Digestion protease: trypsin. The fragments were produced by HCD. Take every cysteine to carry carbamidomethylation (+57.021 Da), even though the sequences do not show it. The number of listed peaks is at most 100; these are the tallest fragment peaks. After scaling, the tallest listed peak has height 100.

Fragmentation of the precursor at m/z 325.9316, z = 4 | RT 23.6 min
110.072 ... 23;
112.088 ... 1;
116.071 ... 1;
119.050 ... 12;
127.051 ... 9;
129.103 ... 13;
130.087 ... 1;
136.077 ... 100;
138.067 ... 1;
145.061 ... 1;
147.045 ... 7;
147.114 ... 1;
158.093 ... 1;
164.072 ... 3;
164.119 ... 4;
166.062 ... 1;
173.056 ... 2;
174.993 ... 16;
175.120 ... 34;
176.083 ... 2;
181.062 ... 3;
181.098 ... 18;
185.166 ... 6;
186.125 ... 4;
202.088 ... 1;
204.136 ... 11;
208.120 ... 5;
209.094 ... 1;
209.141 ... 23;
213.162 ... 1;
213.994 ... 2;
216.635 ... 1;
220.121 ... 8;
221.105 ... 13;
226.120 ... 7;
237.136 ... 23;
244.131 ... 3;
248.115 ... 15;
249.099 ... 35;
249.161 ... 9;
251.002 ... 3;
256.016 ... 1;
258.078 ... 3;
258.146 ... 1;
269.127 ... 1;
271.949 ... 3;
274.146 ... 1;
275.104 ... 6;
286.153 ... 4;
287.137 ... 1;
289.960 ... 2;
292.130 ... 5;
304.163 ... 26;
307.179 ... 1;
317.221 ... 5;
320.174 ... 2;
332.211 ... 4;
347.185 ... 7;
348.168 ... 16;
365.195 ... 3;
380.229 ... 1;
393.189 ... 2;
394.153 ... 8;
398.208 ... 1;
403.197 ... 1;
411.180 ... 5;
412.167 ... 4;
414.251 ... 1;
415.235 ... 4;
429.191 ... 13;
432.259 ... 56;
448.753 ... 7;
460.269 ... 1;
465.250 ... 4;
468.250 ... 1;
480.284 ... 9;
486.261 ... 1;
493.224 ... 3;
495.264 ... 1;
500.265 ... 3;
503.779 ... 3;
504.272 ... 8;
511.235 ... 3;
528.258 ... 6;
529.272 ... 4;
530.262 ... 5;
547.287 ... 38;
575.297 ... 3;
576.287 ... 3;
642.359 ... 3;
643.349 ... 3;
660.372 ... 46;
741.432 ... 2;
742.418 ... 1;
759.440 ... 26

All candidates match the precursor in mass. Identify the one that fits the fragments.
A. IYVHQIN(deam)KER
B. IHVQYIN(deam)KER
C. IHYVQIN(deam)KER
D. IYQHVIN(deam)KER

Best fit: D
Looking at matched b and y ions, we get 7 for A, 7 for B, 7 for C and 9 for D.

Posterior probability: 99%
Labelled peaks: 175.12: y1, 304.16: y2, 432.26: y3, 216.64: y3 2+, 547.29: y4, 274.15: y4 2+, 660.37: y5, 759.44: y6, 448.75: y7 2+, 158.09: y1-NH3, 286.15: y2-H2O, 287.14: y2-NH3, 414.25: y3-H2O, 415.24: y3-NH3, 208.12: y3-NH3 2+, 529.27: y4-H2O, 530.26: y4-NH3, 642.36: y5-H2O, 643.35: y5-NH3, 741.43: y6-H2O, 742.42: y6-NH3, 503.78: y8-H2O 2+, 504.27: y8-NH3 2+, 249.16: a2, 185.17: int. VI-CO, 209.14: int. HV-CO, 213.16: int. VI, 237.14: int. HV, 244.13: int. N(deam)K, 258.15: int. KE, 292.13: int. YQ, 365.20: int. QHV, 429.19: int. YQH, 465.25: int. HVIN(deam), 486.26: int. IN(deam)KE, 528.26: int. YQHV, 110.07: immonium H, 112.09: immonium R-NH3, 136.08: immonium Y